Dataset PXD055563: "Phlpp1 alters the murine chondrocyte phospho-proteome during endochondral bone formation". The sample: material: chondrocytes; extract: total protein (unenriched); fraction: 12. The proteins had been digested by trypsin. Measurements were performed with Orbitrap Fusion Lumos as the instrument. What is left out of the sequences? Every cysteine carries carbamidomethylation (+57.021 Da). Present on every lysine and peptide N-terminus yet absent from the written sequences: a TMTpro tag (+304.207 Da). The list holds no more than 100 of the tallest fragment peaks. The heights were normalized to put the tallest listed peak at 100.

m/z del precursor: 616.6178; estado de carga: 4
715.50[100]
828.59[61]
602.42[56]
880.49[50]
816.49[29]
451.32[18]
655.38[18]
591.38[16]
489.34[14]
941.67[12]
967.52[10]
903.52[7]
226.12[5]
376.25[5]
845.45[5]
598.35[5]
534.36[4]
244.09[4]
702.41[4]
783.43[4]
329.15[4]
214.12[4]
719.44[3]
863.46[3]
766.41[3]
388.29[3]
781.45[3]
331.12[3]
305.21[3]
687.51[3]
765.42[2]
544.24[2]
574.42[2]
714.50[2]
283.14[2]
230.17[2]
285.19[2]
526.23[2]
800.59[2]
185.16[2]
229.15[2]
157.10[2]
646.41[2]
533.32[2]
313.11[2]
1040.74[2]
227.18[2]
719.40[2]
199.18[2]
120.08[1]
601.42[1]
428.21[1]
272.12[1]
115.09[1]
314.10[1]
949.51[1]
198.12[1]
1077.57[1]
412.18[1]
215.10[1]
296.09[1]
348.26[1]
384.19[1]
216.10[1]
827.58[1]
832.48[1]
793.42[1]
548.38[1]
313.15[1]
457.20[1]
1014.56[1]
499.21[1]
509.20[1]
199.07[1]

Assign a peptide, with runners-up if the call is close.
* ALLLLLVGGVDQSPQGM[Oxidation]K 99%

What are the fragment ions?
157.10 = internal VG; 198.12 = internal PQ-CO; 199.18 = internal LL-CO; 214.12 = internal VGG; 215.10 = internal VD; 216.10 = internal QS; 226.12 = internal PQ; 227.18 = internal LL; 244.09 = internal DQ; 272.12 = internal GVD; 283.14 = internal PQG; 305.21 = intact tag; 313.11 = internal DQS-H2O; 313.15 = internal QSP; 329.15 = internal GGVD; 331.12 = internal DQS; 348.26 = a1; 376.25 = b1; 451.32 = y1; 489.34 = b2; 534.36 = y2-CH4SO; 574.42 = a3; 591.38 = y3-CH4SO; 598.35 = y2; 602.42 = b3; 655.38 = y3; 687.51 = a4; 715.50 = b4; 719.44 = y4-CH4SO; 765.42 = y4-H2O; 766.41 = y4-NH3; 783.43 = y4; 800.59 = a5; 816.49 = y5-CH4SO; 828.59 = b5; 863.46 = y5-NH3; 880.49 = y5; 903.52 = y6-CH4SO; 941.67 = b6; 949.51 = y6-H2O; 967.52 = y6; 1040.74 = b7; 1077.57 = y7-H2O

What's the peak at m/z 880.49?
For m/z 880.49, the assignment is y5: the last 5 residues (PQGMK), charge 1+.

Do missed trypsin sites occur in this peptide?
Missed cleavages: none.

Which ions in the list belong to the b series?
b1, b2, b3, b4, b5, b6 and b7.

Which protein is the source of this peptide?
DNA replication licensing factor MCM7 (Mcm7, Q61881), residues 353 to 370.